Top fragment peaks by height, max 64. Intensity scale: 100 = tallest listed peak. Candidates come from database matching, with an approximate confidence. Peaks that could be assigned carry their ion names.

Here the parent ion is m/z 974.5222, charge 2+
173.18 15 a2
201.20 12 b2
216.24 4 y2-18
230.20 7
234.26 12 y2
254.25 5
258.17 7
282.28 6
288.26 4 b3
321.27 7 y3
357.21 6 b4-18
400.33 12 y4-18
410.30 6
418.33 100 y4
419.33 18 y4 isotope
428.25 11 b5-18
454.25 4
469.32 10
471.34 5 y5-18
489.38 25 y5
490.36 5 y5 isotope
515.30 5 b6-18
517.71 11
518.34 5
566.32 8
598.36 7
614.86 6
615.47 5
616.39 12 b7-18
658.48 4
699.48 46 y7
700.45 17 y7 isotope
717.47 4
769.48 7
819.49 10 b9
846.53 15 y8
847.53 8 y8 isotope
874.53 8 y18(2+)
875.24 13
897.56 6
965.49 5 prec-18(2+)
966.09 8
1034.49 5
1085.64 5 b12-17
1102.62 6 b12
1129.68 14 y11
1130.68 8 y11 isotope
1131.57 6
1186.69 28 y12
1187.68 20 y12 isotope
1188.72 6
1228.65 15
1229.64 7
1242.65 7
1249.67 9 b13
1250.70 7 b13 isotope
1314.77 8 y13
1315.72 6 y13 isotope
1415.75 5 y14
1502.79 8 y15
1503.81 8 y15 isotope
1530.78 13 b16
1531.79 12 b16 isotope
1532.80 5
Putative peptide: TVSSASTKGPSVFPLAPSSK - near certain, 99%
Precursor mass error: -0.7 ppm | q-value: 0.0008 | Protein: Immunoglobulin gamma-1 heavy chain (P0DOX5) | Protein positions: 116-135 | Precursor neutral mass: 1947.030 Da

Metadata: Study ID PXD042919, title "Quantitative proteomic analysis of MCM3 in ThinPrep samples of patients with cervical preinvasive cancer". The specimen is from Homo sapiens. Experimental condition: material: cervical cytology cells (ThinPrep liquid-based sample); method: Orbitrap Fusion Lumos, DDA. The digesting enzyme was trypsin. Fragment m/z values are accurate only to about 0.5.